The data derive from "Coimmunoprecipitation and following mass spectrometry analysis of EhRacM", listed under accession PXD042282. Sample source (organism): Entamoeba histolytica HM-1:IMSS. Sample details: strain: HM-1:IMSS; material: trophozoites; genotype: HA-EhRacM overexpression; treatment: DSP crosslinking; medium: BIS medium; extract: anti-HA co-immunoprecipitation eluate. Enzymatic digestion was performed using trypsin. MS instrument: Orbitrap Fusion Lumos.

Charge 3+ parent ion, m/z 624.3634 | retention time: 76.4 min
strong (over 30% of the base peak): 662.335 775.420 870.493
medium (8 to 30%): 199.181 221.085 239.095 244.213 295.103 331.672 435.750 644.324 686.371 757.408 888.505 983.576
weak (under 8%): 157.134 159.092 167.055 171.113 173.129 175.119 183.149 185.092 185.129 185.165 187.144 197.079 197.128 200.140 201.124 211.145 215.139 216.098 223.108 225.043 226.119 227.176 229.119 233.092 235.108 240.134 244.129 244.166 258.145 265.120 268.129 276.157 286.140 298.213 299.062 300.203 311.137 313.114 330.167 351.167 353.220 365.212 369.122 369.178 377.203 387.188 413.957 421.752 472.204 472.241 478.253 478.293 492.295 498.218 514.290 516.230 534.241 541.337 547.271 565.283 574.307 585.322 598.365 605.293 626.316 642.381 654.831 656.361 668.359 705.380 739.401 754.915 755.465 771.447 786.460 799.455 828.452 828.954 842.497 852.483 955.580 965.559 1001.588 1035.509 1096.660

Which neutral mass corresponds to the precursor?
(m/z − 1.00728) × 3 = 1870.068 Da.

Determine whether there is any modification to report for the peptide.
No reportable modification.

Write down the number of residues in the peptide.
A total of 17 residues.

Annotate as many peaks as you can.
276.157 y2; 377.203 y3; 478.253 y4; 565.283 y5; 662.335 y6; 331.672 y6++; 775.420 y7; 888.505 y8; 1001.588 y9; 229.119 b2; 472.241 b4; 686.371 b6; 799.455 b7; 870.493 b8; 435.750 b8++; 983.576 b9; 492.295 b9++; 1096.660 b10; 258.145 y2-H2O; 547.271 y5-H2O; 644.324 y6-H2O; 757.408 y7-H2O; 668.359 b6-H2O; 852.483 b8-H2O; 965.559 b9-H2O; 201.124 a2; 842.497 a8; 955.580 a9; 157.134 internal LA-CO; 183.149 internal IP-CO; 185.092 internal PS; 185.129 internal LA; 187.144 internal TL-CO; 197.128 internal TL-H2O; 199.181 internal LL-CO; 211.145 internal IP; 215.139 internal TL; 227.176 internal LL; 244.129 internal KD; 268.129 internal PST-H2O; 286.140 internal PST; 298.213 internal LLA; 330.167 internal DTL; 387.188 internal PSTT; 516.230 internal PSTTE

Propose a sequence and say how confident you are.
VEKDTLLAIIIPSTTEK, 99%

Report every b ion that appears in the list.
b2, b4, b6, b7, b8, b9 and b10.

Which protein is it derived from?
acetyl-CoA carboxytransferase (EHI_082530, C4M6A4), residues 1228 to 1244.